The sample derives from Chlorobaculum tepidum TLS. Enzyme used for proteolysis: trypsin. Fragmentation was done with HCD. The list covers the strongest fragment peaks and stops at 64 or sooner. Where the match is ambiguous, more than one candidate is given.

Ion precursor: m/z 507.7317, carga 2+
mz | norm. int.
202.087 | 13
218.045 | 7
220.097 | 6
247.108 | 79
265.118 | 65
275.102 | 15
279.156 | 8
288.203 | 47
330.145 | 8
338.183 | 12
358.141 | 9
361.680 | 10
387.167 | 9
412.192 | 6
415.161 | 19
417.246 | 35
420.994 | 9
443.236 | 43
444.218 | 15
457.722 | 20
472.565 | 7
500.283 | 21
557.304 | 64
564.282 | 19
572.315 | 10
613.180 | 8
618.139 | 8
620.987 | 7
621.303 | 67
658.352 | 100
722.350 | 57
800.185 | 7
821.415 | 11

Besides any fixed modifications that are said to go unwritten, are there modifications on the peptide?
Yes, it carries oxidation on M5.

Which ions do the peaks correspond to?
265.118 = a2; 275.102 = b2-H2O; 288.203 = y2; 361.680 = y6²⁺; 417.246 = y3; 500.283 = y4-CH4SO; 557.304 = y5-CH4SO; 564.282 = y4; 621.303 = y5; 658.352 = y6-CH4SO; 722.350 = y6; 821.415 = y7-CH4SO

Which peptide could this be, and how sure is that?
EYTGM[+15.9949]EIR
Probability correct: 99%
Alternatives: none

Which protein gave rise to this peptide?
Lysine--tRNA ligase (lysS, Q8KCM7), residues 344 to 351.